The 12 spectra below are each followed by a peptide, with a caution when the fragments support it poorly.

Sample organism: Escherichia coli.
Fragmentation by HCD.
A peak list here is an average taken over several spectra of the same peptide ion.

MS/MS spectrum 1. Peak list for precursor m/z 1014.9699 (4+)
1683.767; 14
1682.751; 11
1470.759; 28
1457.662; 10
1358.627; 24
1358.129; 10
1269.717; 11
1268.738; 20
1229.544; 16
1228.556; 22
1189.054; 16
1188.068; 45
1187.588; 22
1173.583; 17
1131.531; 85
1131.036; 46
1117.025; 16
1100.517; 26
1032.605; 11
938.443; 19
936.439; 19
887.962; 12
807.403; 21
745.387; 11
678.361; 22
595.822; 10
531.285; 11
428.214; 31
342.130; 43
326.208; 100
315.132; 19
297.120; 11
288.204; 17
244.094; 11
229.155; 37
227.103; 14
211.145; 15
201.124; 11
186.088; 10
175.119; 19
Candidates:
1) LLDMR[+0.9840]DEEMVLRDEEVTGELPEDLEYEEFNEIR	tentative
2) LLDMRDEEMVLRDEEVTGELPEDLEYEEFN[+0.9840]EIR	tentative
Assigned peaks under the best match: 175.119: y1, 288.204: y2, 342.130: internal-PED, 531.285: y4, 678.361: y5, 807.403: y6, 936.439: y7, 938.443: b15^2, 1131.531: b19^2, 1188.068: b20^2, 1228.556: y9, 1229.544: y9+i, 1358.627: b23^2, 1682.751: y13, 1683.767: y13+i

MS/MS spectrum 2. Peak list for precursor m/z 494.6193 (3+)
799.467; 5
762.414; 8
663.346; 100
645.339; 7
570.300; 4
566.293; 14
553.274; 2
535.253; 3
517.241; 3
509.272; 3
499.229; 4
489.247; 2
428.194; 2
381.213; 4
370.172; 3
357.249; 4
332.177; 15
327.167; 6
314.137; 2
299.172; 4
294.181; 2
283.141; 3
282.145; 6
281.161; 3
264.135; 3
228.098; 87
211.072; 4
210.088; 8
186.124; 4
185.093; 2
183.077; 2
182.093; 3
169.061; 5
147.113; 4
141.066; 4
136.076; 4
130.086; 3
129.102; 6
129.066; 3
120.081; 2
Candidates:
1) KQAQNISQNLPIK	good
Calculated monoisotopic mass: 1480.8362 Da
Explained intensity: 9%
Bond coverage: 4 of 12
Assigned peaks: 120.081: b2-H2O^2, 129.102: y1-H2O, 130.086: y1-NH3, 147.113: y1, 357.249: y3, 553.274: b5-NH3, 570.300: b5, 799.467: y7

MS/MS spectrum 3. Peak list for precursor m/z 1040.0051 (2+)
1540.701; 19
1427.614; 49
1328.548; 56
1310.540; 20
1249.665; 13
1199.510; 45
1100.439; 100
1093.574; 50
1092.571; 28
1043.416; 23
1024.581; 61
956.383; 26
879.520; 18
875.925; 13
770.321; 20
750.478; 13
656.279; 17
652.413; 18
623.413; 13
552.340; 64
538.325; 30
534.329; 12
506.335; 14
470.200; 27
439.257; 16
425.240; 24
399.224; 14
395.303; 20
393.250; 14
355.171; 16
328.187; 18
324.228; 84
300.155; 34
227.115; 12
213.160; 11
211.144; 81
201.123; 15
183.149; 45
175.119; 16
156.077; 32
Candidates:
1) LDVPLLVEVGSGEN[+0.9840]WDQAH	firm
Calculated monoisotopic mass: 2077.9956 Da
Explained intensity: 19%
Bond coverage: 10 of 18
Assigned peaks: 156.077: y1, 201.123: a2, 227.115: y2, 328.187: b3, 355.171: y3, 425.240: b4, 470.200: y4, 538.325: b5, 656.279: y5, 750.478: b7, 879.520: b8

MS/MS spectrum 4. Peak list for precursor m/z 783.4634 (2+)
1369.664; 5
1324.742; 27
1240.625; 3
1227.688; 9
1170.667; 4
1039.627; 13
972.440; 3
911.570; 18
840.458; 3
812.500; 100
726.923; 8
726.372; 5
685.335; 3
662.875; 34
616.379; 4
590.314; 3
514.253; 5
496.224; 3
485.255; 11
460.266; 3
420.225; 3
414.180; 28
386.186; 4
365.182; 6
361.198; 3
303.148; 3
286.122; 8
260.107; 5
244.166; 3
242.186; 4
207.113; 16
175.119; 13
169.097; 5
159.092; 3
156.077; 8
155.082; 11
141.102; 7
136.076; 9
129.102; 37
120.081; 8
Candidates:
1) LKPGMQVPVSQLIR	firm
Calculated monoisotopic mass: 1564.9123 Da
Explained intensity: 64%
Bond coverage: 9 of 13
Assigned peaks: 155.082: internal-PG, 175.119: y1, 242.186: b2, 260.107: internal-MQ, 286.122: internal-PGM, 414.180: internal-PGMQ, 616.379: y5, 662.875: y12^2, 726.923: y13^2, 812.500: y7, 911.570: y8, 1039.627: y9, 1170.667: y10, 1227.688: y11, 1324.742: y12

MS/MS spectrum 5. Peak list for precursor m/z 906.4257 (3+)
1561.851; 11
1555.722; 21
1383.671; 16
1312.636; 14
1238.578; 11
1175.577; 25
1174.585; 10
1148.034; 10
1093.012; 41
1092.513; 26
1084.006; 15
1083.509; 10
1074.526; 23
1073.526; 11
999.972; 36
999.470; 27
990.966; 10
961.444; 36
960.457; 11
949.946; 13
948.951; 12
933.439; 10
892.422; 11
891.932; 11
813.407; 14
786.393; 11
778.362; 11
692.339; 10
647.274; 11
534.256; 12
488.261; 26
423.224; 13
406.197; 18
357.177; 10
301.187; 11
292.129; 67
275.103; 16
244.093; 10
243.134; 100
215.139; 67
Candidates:
1) LEYQWTNNIGDAHTIGTRPDN[+0.9840]GML	firm
Calculated monoisotopic mass: 2716.2551 Da
Explained intensity: 80%
Bond coverage: 13 of 23
Assigned peaks: 215.139: a2, 243.134: b2, 244.093: internal-GDA, 292.129: internal-YQ, 357.177: internal-IGDA, 406.197: b3, 534.256: b4, 647.274: y6, 692.339: y13^2, 778.362: y15^2, 891.932: y17^2, 892.422: y17^2+i, 948.951: y18^2, 961.444: y9, 990.966: y19-NH3^2, 999.470: y19^2, 999.972: y19^2+i, 1074.526: y10, 1083.509: y20-H2O^2, 1084.006: y20-NH3^2, 1092.513: y20^2, 1093.012: y20^2+i, 1148.034: y21-NH3^2, 1175.577: y11, 1312.636: y12, 1383.671: y13, 1555.722: y15

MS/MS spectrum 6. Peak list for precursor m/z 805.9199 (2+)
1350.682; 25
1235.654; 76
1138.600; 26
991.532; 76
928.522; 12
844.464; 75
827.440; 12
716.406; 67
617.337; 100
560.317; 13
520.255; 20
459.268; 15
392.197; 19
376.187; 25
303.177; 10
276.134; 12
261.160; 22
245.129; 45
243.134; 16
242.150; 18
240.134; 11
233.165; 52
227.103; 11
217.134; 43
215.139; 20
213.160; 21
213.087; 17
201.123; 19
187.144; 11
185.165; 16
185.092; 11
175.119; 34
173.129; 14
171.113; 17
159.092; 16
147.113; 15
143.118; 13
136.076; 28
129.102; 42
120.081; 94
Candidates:
1) LFDPFFQVGTGVQR	firm
Calculated monoisotopic mass: 1609.8253 Da
Explained intensity: 75%
Bond coverage: 11 of 13
Assigned peaks: 120.081: immonium F, 175.119: y1, 185.092: internal-DP-CO, 213.087: internal-DP, 217.134: internal-PF-CO, 233.165: a2, 245.129: internal-PF, 261.160: b2, 276.134: internal-FQ, 303.177: y2, 376.187: b3, 392.197: internal-PFF, 459.268: y4, 520.255: internal-PFFQ, 560.317: y5, 617.337: y6, 716.406: y7, 827.440: y8-NH3, 844.464: y8, 991.532: y9, 1138.600: y10, 1235.654: y11, 1350.682: y12

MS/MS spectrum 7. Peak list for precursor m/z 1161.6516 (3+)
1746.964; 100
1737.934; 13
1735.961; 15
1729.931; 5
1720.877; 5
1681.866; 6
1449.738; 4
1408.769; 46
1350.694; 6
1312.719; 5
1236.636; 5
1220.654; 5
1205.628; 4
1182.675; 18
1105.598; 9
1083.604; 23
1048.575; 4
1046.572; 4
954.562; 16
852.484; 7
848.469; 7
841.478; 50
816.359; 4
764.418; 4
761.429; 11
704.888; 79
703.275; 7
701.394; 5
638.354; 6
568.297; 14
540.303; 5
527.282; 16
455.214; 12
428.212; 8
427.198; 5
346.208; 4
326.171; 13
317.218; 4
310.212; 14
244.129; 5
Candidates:
1) LLAAGLGLALATSAQAADKIAIVNMGSLFQQVAQK	good
Calculated monoisotopic mass: 3481.9331 Da
Explained intensity: 26%
Bond coverage: 9 of 34
Assigned peaks: 346.208: y3, 701.394: y6, 848.469: y7, 1048.575: y9, 1105.598: y10, 1236.636: y11, 1350.694: y12, 1449.738: y13, 1729.931: y16-NH3, 1746.964: y16

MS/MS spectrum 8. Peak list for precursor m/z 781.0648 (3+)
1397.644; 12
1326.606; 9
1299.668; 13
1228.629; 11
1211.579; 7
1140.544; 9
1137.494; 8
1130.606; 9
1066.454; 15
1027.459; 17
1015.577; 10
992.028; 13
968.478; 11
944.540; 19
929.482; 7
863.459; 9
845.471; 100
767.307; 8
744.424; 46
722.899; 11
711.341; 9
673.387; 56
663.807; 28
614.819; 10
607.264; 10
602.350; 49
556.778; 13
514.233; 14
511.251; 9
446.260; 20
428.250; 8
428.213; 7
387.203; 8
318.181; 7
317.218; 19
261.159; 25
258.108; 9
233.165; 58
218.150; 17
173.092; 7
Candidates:
1) LFGSIGT[+79.9663]RDIADAVTAAGVEVAK	fair
2) LFGS[+79.9663]IGTRDIADAVTAAGVEVAK	speculative
Assigned peaks under the best match: 173.092: internal-TA, 218.150: y2, 233.165: a2, 258.108: internal-ADA, 261.159: b2, 317.218: y3, 318.181: b3, 387.203: b4-H2O, 428.250: y4-H2O, 446.260: y4, 514.233: b9^2, 602.350: y6, 614.819: b12-H3PO4^2, 663.807: b12^2, 673.387: y7, 744.424: y8, 845.471: y9, 863.459: y18-H3PO4^2, 929.482: b9-H3PO4, 944.540: y10, 992.028: y21-H3PO4^2, 1015.577: y11, 1027.459: b9, 1130.606: y12, 1140.544: b10, 1211.579: b11, 1228.629: b12-H3PO4, 1299.668: b13-H3PO4, 1326.606: b12, 1397.644: b13

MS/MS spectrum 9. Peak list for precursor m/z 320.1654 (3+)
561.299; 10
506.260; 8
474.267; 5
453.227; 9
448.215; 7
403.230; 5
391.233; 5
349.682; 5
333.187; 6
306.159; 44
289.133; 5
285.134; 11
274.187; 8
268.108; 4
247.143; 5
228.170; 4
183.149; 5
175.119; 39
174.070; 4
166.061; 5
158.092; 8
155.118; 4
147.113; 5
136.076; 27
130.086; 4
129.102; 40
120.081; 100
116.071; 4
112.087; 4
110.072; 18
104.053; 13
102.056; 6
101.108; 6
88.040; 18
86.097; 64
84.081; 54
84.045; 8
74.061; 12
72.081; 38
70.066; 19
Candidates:
1) KVYDFMR	firm
Calculated monoisotopic mass: 957.4742 Da
Explained intensity: 59%
Bond coverage: 5 of 6
Assigned peaks: 72.081: immonium V, 84.081: immonium K-NH3, 88.040: immonium D, 101.108: a1, 104.053: immonium M, 112.087: immonium R-NH3, 120.081: immonium F, 136.076: immonium Y, 158.092: y1-NH3, 175.119: y1, 228.170: b2, 289.133: y2-NH3, 306.159: y2, 391.233: b3, 453.227: y3, 506.260: b4

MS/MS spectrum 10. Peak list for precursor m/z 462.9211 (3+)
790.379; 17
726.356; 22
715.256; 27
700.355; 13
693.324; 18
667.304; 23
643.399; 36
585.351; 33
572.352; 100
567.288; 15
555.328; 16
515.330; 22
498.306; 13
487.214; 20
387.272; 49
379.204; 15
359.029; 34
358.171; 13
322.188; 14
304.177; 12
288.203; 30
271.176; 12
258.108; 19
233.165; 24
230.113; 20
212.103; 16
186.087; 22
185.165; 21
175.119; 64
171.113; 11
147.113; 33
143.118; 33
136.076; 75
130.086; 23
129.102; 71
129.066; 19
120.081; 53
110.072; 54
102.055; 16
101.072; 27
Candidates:
1) LAHTGYTAGQVLR	firm
Calculated monoisotopic mass: 1385.7415 Da
Explained intensity: 52%
Bond coverage: 6 of 12
Assigned peaks: 101.072: immonium Q, 110.072: immonium H, 129.066: internal-AG, 136.076: immonium Y, 175.119: y1, 186.087: internal-GQ, 212.103: internal-TAG-H2O, 230.113: internal-TAG, 271.176: y2-NH3, 288.203: y2, 304.177: b3-H2O, 322.188: b3, 358.171: internal-TAGQ, 387.272: y3, 498.306: y4-NH3, 515.330: y4, 555.328: y5-NH3, 572.352: y5, 726.356: b7-H2O

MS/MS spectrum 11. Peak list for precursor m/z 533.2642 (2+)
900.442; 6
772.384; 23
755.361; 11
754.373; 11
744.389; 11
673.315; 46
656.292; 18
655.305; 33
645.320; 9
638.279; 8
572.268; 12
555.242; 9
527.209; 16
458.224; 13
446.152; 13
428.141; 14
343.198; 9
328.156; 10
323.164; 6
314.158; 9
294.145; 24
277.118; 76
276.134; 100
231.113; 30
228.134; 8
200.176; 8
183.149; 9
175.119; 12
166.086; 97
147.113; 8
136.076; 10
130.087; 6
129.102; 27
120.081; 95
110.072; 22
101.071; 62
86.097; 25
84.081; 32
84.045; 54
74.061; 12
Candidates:
1) KVDDNTVQF	firm
Calculated monoisotopic mass: 1064.5138 Da
Explained intensity: 80%
Bond coverage: 6 of 8
Assigned peaks: 74.061: immonium T, 84.045: immonium Q-NH3, 84.081: immonium K-NH3, 101.071: immonium Q, 120.081: immonium F, 166.086: y1, 200.176: a2, 228.134: internal-VQ, 276.134: y2-H2O, 277.118: y2-NH3, 294.145: y2, 328.156: b6-H2O^2, 343.198: b3, 446.152: internal-DDNT, 458.224: b4, 555.242: b5-NH3, 572.268: b5, 645.320: a6, 655.305: b6-H2O, 656.292: b6-NH3, 673.315: b6, 744.389: a7, 754.373: b7-H2O, 755.361: b7-NH3, 772.384: b7, 900.442: b8

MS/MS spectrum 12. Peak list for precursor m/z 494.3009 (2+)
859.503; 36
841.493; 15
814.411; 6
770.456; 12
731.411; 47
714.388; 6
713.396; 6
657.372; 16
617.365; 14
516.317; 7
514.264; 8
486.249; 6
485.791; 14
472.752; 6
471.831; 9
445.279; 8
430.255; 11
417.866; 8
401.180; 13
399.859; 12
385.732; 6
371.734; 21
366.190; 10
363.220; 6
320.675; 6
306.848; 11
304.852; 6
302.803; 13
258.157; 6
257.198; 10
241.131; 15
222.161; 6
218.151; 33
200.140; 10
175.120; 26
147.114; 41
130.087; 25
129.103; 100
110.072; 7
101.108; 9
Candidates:
1) KKNTANIAK	firm
Calculated monoisotopic mass: 986.5873 Da
Explained intensity: 71%
Bond coverage: 8 of 8
Assigned peaks: 101.108: a1, 129.103: y1-H2O, 130.087: y1-NH3, 147.114: y1, 200.140: y2-H2O, 218.151: y2, 257.198: b2, 320.675: b6-NH3^2, 385.732: b7^2, 401.180: internal-NTAN, 430.255: y8^2, 445.279: y4, 485.791: precursor-NH3^2, 516.317: y5, 617.365: y6, 657.372: b6, 713.396: y7-H2O, 714.388: y7-NH3, 731.411: y7, 770.456: b7, 841.493: b8, 859.503: y8